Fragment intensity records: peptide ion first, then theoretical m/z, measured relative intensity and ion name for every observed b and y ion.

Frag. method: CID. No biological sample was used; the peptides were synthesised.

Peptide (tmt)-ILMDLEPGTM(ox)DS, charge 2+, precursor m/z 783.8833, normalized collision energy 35
[368.112, 10] "y3"
[587.379, 10] "b3"
[623.234, 980] "y6"
[702.406, 20] "b4"
[752.277, 90] "y7"
[815.490, 60] "b5"
[944.532, 1000] "b6"
[980.388, 10] "y9"
[1041.585, 20] "b7"
[1199.654, 20] "b9"

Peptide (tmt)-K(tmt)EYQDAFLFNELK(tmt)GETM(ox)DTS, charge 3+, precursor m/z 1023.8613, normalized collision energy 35
[358.739, 20] "b2++"
[440.271, 10] "b3++"
[469.160, 10] "y4"
[504.300, 30] "b4++"
[561.813, 510] "b5++"
[570.208, 30] "y5"
[587.428, 30] "b1"
[597.332, 180] "b6++"
[670.866, 280] "b7++"
[716.471, 20] "b2"
[727.408, 460] "b8++"
[735.353, 10] "y11++"
[756.272, 50] "y7"
[800.942, 130] "b9++"
[808.887, 20] "y12++"
[857.964, 110] "b10++"
[865.429, 10] "y13++"
[879.534, 20] "b3"
[922.485, 250] "b11++"
[974.482, 140] "y15++"
[979.027, 100] "b12++"
[1007.593, 20] "b4"
[1031.996, 10] "y16++"
[1096.025, 20] "y17++"
[1113.530, 100] "y8"
[1122.620, 70] "b5"
[1157.656, 1000] "b13++"
[1186.167, 130] "b14++"
[1193.657, 60] "b6"
[1226.614, 80] "y9"
[1242.078, 10] "y19++"
[1250.688, 430] "b15++"
[1301.212, 130] "b16++"
[1340.725, 60] "b7"
[1355.656, 40] "y10"
[1374.730, 20] "b17++"
[1453.809, 60] "b8"
[1469.699, 60] "y11"
[1600.878, 30] "b9"
[1616.768, 50] "y12"
[1729.852, 20] "y13"
[1843.963, 10] "b11"
[1947.957, 30] "y15"

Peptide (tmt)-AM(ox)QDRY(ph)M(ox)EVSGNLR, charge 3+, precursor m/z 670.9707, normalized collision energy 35
[230.137, 90] "y4++"
[273.653, 60] "y5++"
[288.203, 110] "y2"
[301.207, 120] "b1"
[323.188, 10] "y6++"
[402.246, 70] "y3"
[424.218, 150] "b5++"
[448.243, 90] "b2"
[459.267, 420] "y4"
[461.227, 20] "y8++"
[546.299, 990] "y5"
[576.301, 140] "b3"
[582.741, 20] "y9++"
[619.251, 650] "b7++"
[645.368, 970] "y6"
[660.792, 1000] "y10++"
[683.772, 280] "b8++"
[691.328, 770] "b4"
[718.305, 180] "y11++"
[733.306, 520] "b9++"
[774.410, 380] "y7"
[776.822, 130] "b10++"
[782.335, 70] "y12++"
[805.333, 100] "b11++"
[847.429, 110] "b5"
[855.852, 250] "y13++"
[862.355, 670] "b12++"
[918.897, 350] "b13++"
[921.446, 90] "y8"
[1164.475, 40] "y9"

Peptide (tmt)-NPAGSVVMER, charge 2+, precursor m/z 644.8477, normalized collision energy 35
[304.162, 10] "y2"
[344.213, 480] "b1"
[435.202, 20] "y3"
[441.266, 20] "b2"
[473.245, 10] "y9++"
[512.303, 60] "b3"
[534.270, 30] "y4"
[569.324, 40] "b4"
[633.339, 20] "y5"
[656.357, 60] "b5"
[720.371, 30] "y6"
[755.425, 160] "b6"
[777.392, 100] "y7"
[848.429, 40] "y8"
[854.493, 220] "b7"
[945.482, 1000] "y9"
[985.534, 100] "b8"
[1114.576, 190] "b9"

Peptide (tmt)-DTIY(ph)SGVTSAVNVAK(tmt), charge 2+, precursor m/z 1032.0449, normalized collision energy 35
[345.197, 510] "b1"
[376.276, 830] "y1"
[446.245, 310] "b2"
[447.313, 750] "y2"
[459.285, 20] "y7++"
[546.381, 300] "y3"
[559.329, 400] "b3"
[587.853, 50] "y10++"
[631.369, 60] "y11++"
[660.424, 1000] "y4"
[752.884, 40] "y12++"
[759.493, 630] "y5"
[802.359, 400] "b4"
[809.426, 70] "y13++"
[830.530, 500] "y6"
[889.391, 170] "b5"
[917.562, 860] "y7"
[946.412, 460] "b6"
[1018.609, 680] "y8"
[1045.480, 540] "b7"
[1117.678, 510] "y9"
[1146.528, 110] "b8"
[1174.699, 430] "y10"
[1233.560, 60] "b9"
[1261.731, 630] "y11"
[1304.597, 110] "b10"
[1403.666, 520] "b11"
[1504.761, 450] "y12"
[1517.709, 260] "b12"
[1616.777, 400] "b13"
[1617.845, 460] "y13"
[1687.814, 450] "b14"
[1718.893, 510] "y14"

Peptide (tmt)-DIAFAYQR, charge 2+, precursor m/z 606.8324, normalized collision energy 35
[175.119, 100] "y1"
[269.143, 80] "y4++"
[303.178, 60] "y2"
[345.197, 580] "b1"
[434.737, 230] "y7++"
[458.281, 260] "b2"
[466.241, 70] "y3"
[529.318, 360] "b3"
[537.278, 120] "y4"
[676.387, 530] "b4"
[684.346, 190] "y5"
[747.424, 1000] "b5"
[755.383, 500] "y6"
[868.468, 670] "y7"
[910.487, 490] "b6"
[1038.546, 320] "b7"

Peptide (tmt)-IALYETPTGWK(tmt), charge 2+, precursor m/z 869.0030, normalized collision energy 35
[343.254, 250] "b1"
[376.276, 210] "y1"
[414.291, 390] "b2"
[527.375, 510] "b3"
[562.355, 60] "y2"
[619.377, 150] "y3"
[662.361, 60] "y9++"
[690.439, 380] "b4"
[720.424, 60] "y4"
[817.477, 1000] "y5"
[819.481, 690] "b5"
[918.525, 530] "y6"
[920.529, 580] "b6"
[1047.567, 370] "y7"
[1118.630, 50] "b8"
[1175.651, 60] "b9"
[1210.631, 550] "y8"
[1323.715, 250] "y9"
[1361.730, 100] "b10"
[1394.752, 410] "y10"

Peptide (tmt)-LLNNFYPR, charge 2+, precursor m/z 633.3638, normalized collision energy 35
[272.172, 123] "y2"
[343.254, 397] "b1"
[405.698, 41] "y6++"
[435.235, 137] "y3"
[456.338, 274] "b2"
[462.240, 55] "y7++"
[570.381, 206] "b3"
[582.303, 164] "y4"
[684.424, 384] "b4"
[696.346, 164] "y5"
[810.389, 466] "y6"
[831.493, 480] "b5"
[923.473, 548] "y7"
[994.556, 1000] "b6"
[1091.609, 397] "b7"

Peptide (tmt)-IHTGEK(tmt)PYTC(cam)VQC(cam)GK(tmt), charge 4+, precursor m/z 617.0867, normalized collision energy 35
[297.168, 90] "y3++"
[343.254, 20] "b1"
[361.197, 120] "y4++"
[375.566, 40] "b6+++"
[376.276, 80] "y1"
[384.216, 20] "b5++"
[407.917, 10] "b7+++"
[410.731, 50] "y5++"
[433.297, 540] "y2"
[462.271, 30] "b8+++"
[480.313, 30] "b2"
[490.746, 30] "y6++"
[495.954, 70] "b9+++"
[541.270, 20] "y7++"
[549.297, 360] "b10+++"
[562.845, 290] "b6++"
[566.974, 40] "y10+++"
[581.361, 650] "b3"
[582.320, 1000] "b11+++"
[593.328, 610] "y3"
[609.988, 10] "y11+++"
[611.371, 30] "b7++"
[625.006, 880] "b12+++"
[638.382, 20] "b4"
[662.678, 50] "y13+++"
[671.328, 80] "y9++"
[678.350, 960] "b13+++"
[692.903, 80] "b8++"
[697.357, 80] "b14+++"
[708.364, 20] "y14+++"
[721.386, 260] "y4"
[743.427, 90] "b9++"
[767.425, 10] "b5"
[820.455, 20] "y5"
[823.442, 180] "b10++"
[872.976, 500] "b11++"
[937.006, 210] "b12++"